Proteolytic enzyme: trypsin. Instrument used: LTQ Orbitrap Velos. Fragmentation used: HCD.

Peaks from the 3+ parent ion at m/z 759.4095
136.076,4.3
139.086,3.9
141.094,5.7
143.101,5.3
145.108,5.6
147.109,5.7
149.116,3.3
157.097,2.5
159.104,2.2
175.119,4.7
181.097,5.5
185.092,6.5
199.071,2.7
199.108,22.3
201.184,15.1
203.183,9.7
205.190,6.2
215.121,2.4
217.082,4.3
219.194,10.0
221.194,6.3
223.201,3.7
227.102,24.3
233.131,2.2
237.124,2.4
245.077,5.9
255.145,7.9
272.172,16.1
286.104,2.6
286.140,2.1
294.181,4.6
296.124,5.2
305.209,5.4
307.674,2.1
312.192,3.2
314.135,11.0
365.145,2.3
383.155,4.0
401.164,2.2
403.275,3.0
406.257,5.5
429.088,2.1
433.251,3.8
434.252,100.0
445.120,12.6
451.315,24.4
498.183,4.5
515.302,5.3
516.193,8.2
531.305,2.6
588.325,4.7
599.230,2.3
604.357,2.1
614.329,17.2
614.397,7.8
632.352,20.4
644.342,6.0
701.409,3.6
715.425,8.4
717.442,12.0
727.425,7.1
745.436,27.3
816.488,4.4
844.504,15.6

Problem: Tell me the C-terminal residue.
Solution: Lysine [K].

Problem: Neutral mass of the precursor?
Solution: Subtract 1.00728 from the m/z and multiply the result by 3: 2275.207 Da.

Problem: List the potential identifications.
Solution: (itraq8)-EPTLVPESSDTTTYK(itraq8) (confidence 99%)

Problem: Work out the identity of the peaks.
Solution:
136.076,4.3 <Imm-Y>
139.086,3.9 <?>
141.094,5.7 <?>
143.101,5.3 <?>
145.108,5.6 <?>
147.109,5.7 <?>
149.116,3.3 <?>
157.097,2.5 <?>
159.104,2.2 <?>
175.119,4.7 <?>
181.097,5.5 <PT-H2O internal>
185.092,6.5 <?>
199.071,2.7 <ES-H2O internal>
199.108,22.3 <PT internal>
201.184,15.1 <?>
203.183,9.7 <?>
205.190,6.2 <?>
215.121,2.4 <?>
217.082,4.3 <ES internal>
219.194,10.0 <?>
221.194,6.3 <?>
223.201,3.7 <?>
227.102,24.3 <PE internal>
233.131,2.2 <?>
237.124,2.4 <?>
245.077,5.9 <?>
255.145,7.9 <?>
272.172,16.1 <?>
286.104,2.6 <?>
286.140,2.1 <?>
294.181,4.6 <PTL-H2O internal>
296.124,5.2 <PES-H2O internal>
305.209,5.4 <intact tag>
307.674,2.1 <?>
312.192,3.2 <PTL internal>
314.135,11.0 <PES internal>
365.145,2.3 <?>
383.155,4.0 <?>
401.164,2.2 <PESS internal>
403.275,3.0 <?>
406.257,5.5 <a1>
429.088,2.1 <?>
433.251,3.8 <?>
434.252,100.0 <b1>
445.120,12.6 <?>
451.315,24.4 <y1>
498.183,4.5 <?>
515.302,5.3 <?>
516.193,8.2 <PESSD internal>
531.305,2.6 <b2>
588.325,4.7 <?>
599.230,2.3 <?>
604.357,2.1 <a3>
614.329,17.2 <?>
614.397,7.8 <?>
632.352,20.4 <b3>
644.342,6.0 <?>
701.409,3.6 <?>
715.425,8.4 <y3>
717.442,12.0 <a4>
727.425,7.1 <b4-H2O>
745.436,27.3 <b4>
816.488,4.4 <?>
844.504,15.6 <b5>

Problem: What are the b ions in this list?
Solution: b1, b2, b3, b4 and b5.

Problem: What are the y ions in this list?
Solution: y1 and y3.

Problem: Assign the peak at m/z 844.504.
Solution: m/z 844.504, ion b5, the first 5 residues (EPTLV), charge 1+.